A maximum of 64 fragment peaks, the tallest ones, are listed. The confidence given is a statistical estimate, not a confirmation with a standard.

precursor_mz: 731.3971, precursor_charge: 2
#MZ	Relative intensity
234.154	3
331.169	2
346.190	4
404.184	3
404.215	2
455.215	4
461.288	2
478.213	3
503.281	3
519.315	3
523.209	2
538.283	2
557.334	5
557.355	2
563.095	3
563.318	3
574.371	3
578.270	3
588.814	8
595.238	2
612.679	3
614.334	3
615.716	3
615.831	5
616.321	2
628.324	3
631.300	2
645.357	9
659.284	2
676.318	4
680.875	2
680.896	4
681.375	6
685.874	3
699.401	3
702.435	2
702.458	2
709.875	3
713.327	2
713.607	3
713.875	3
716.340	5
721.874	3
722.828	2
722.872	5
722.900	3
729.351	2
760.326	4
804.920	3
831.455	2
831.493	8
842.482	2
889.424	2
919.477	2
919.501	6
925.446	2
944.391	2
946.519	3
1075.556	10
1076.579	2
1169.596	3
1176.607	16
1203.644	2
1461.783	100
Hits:
- TALTEDEKLNLSK 99%
Calculated mass: 1460.7722 Da; Precursor mass error: +5.1 ppm; Share of listed intensity explained: 54%; Bond coverage: 7 of 12; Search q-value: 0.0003; From protein: 60S ribosomal protein L14, putative (PBK173_000237700, A0A0Y9X3F8); Neutral mass: 1460.780 Da
Fragment assignments:
702.46 → y6
831.49 → y7
946.52 → y8
1075.56 → y9
538.28 → y9(2+)
1176.61 → y10
588.81 → y10(2+)
645.36 → y11(2+)
680.88 → y12(2+)
631.30 → b6
760.33 → b7
557.33 → y5-17
722.87 → precursor-17(2+)
1461.78 → precursor

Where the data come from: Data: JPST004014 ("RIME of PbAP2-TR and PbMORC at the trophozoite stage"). The biological source of the sample is Plasmodium berghei. The study asks which proteins interact with the transcriptional repressor PbAP2-TR and the putative chromatin remodeler PbMORC in asexual blood-stage Plasmodium berghei. GFP-tagged PbAP2-TR and PbMORC parasites, with pbap2-g disrupted, were collected from infected mouse blood at 12 h post infection (trophozoite stage) and subjected to RIME with an anti-GFP antibody. Wild-type parasites served as the control. Rapid immunoprecipitation mass spectrometry of endogenous proteins (RIME): formaldehyde-crosslinked chromatin from trophozoite-stage parasites immunoprecipitated with anti-GFP antibody, followed by LC-MS/MS. Conditions of this sample: material: parasites from infected mouse whole blood; time: 12 h post infection (trophozoite stage); extract: anti-GFP chromatin immunoprecipitation (RIME). Protease: trypsin.